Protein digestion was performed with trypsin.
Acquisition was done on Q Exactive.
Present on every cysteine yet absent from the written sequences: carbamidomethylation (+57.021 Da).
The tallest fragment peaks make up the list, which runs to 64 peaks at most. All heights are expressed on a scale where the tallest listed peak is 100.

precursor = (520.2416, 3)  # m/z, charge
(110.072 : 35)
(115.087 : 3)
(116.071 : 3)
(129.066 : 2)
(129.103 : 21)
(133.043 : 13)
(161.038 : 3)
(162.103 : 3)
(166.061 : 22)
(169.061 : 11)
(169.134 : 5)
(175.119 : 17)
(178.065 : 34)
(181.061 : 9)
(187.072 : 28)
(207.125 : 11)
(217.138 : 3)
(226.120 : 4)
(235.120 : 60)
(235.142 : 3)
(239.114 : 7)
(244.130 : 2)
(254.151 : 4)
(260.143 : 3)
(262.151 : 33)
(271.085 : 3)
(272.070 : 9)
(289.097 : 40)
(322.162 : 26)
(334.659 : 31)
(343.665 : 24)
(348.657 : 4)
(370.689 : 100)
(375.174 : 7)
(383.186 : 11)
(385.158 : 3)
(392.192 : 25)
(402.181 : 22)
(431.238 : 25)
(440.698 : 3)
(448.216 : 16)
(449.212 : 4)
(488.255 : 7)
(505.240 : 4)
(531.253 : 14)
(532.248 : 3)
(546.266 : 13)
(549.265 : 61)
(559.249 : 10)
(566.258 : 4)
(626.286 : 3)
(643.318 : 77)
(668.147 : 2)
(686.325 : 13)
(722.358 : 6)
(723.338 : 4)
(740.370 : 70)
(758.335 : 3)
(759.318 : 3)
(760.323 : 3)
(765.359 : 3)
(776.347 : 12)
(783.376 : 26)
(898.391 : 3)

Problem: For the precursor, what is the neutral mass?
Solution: Multiplying (m/z − 1.00728) by 3 gives a neutral mass of 1557.703 Da.

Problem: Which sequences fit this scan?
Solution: {"CQIMKDPHTGESR": "99%"}

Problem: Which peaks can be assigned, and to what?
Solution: imm. H at 110.072 | a1 at 133.043 | int GE-H2O at 169.061 | y1 at 175.119 | int GE at 187.072 | int PH-CO at 207.125 | int PH at 235.120 | int HT at 239.114 | int KD at 244.130 | int MK at 260.143 | y2 at 262.151 | b2-H2O at 271.085 | b2-NH3 at 272.070 | b2 at 289.097 | y6-H2O^2+ at 334.659 | y6^2+ at 343.665 | y7-H2O^2+ at 383.186 | b3-NH3 at 385.158 | y7^2+ at 392.192 | b3 at 402.181 | y8-H2O^2+ at 440.698 | y4 at 448.216 | int IMKD at 488.255 | y9-NH3^2+ at 505.240 | y5-H2O at 531.253 | y5 at 549.265 | y6 at 686.325 | b6-H2O at 758.335 | b6-NH3 at 759.318 | y7-H2O at 765.359 | b6 at 776.347 | y7 at 783.376

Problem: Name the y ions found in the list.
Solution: y1, y2, y4, y5, y6 and y7.